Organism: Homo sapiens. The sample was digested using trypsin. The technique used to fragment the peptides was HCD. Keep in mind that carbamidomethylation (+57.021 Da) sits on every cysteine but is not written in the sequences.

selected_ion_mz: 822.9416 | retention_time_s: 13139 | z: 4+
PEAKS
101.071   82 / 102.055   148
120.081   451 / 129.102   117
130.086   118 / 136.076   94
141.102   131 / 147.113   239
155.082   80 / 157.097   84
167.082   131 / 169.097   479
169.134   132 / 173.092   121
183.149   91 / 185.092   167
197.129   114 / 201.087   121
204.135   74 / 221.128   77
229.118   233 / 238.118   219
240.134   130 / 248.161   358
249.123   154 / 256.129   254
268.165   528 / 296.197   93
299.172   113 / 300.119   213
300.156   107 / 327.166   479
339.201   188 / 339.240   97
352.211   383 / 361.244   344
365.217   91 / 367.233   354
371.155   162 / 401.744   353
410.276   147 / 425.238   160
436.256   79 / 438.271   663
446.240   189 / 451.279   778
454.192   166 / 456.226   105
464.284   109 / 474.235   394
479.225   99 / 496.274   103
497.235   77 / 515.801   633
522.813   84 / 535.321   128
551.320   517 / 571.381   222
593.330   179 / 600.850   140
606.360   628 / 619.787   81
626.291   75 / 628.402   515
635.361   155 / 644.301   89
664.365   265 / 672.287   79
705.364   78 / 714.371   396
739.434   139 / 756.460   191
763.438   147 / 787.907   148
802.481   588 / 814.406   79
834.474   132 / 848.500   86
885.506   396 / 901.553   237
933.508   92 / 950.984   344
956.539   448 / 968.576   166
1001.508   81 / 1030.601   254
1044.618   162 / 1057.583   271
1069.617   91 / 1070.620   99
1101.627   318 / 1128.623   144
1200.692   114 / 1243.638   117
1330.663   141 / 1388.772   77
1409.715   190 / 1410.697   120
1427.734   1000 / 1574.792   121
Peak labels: 147.113 y1 +K; 248.161 y2 +T; 361.244 y3 +L; 571.381 y5 +PI; 628.402 y6 +G; 756.460 y7 +Q; 885.506 y8 +E; 956.539 y9 +A; 1057.583 y10 +T; 1128.623 y11 +A; 1243.638 y12 +D; 1427.734 y14 +PS; 714.371 y14²⁺; 1574.792 y15 +F; 787.907 y15²⁺; 950.984 y19²⁺; 1001.508 y20²⁺ +T; 169.097 b2 +PA; 268.165 b3 +V; 367.233 b4 +V; 438.271 b5 +A; 535.321 b6 +P; 606.360 b7 +A; 802.481 b9 +PV; 901.553 b10 +V; 1030.601 b11 +E; 1101.627 b12 +A; 1200.692 b13 +V; 1388.772 b15 +ST; 129.102 y1-H2O; 130.086 y1-NH3; 739.434 y7-NH3; 1409.715 y14-H2O; 1410.697 y14-NH3; 705.364 y14-H2O²⁺; 141.102 a2; 339.240 a4; 410.276 a5; 155.082 GP internal; 157.097 PS-CO internal; 167.082 PS-H2O internal; 169.134 PV-CO internal; 173.092 AT internal; 185.092 PS internal; 197.129 PV internal; 201.087 EA internal; 229.118 VE internal; 238.118 PSA-H2O internal; 240.134 APA internal; 256.129 PSA internal; 296.197 PVV internal; 300.119 PSD internal; 300.156 VEA internal; 327.166 PSAA internal; 339.201 VAPA internal; 365.217 PAPV internal; 371.155 PSDA internal; 425.238 PVVE internal; 464.284 PAPVV internal; 474.235 PSAAF internal; 496.274 PVVEA internal; 593.330 PAPVVE internal; 101.071 imm Q; 102.055 imm E; 120.081 imm F
Ranking:
1) PAVVAPAPVVEAVSTPSAAFPSDATAEQGPILTK (almost certain)
Modified residues: none; Elemental formula: C148H238N36O48; Theoretical neutral mass: 3287.7289 Da; Share of listed intensity explained: 72%; Organism: Homo sapiens; Neutral mass: 3287.737 Da; Order not shown by the fragments: P1-A2, P8-V9, P16-A19, P21-S22, P30-I31